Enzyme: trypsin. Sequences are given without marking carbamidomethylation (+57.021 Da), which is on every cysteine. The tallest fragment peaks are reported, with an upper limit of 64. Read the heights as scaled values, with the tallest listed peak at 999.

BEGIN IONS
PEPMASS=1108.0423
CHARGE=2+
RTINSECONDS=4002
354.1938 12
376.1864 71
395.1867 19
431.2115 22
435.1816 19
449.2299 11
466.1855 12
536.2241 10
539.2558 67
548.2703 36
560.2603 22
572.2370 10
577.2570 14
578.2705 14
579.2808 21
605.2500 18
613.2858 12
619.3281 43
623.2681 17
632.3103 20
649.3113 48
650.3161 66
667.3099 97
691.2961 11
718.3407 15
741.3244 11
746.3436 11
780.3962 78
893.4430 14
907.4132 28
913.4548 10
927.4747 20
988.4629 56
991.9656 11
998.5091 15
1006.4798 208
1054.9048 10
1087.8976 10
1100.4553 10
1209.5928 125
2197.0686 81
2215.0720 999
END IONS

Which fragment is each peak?
539.2558 = y5 | 667.3099 = y6 +Q | 780.3962 = y7 +L | 927.4747 = y8 +F | 998.5091 = y9 +A | 1209.5928 = y11 +PN | 431.2115 = b4 | 578.2705 = b5 +F | 649.3113 = b6 +A | 907.4132 = b9 +SGN | 1006.4798 = b10 +V | 548.2703 = y10-NH3++ | 991.9656 = y19-H2O++ | 718.3407 = b7-H2O | 988.4629 = b10-H2O | 2215.0720 = p

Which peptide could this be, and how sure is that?
1. LTTDFASGNVPNAFLQYGGSR (prob. 99%)

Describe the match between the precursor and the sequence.
The calculated m/z equals 1108.0425; accordingly, the error equals -0.2 ppm.

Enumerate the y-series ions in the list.
y5, y6, y7, y8, y9 and y11.

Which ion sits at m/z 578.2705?
The ion b5 gives the peak at m/z 578.2705; it corresponds to the first 5 residues (LTTDF), charge 1+.

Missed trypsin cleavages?
None.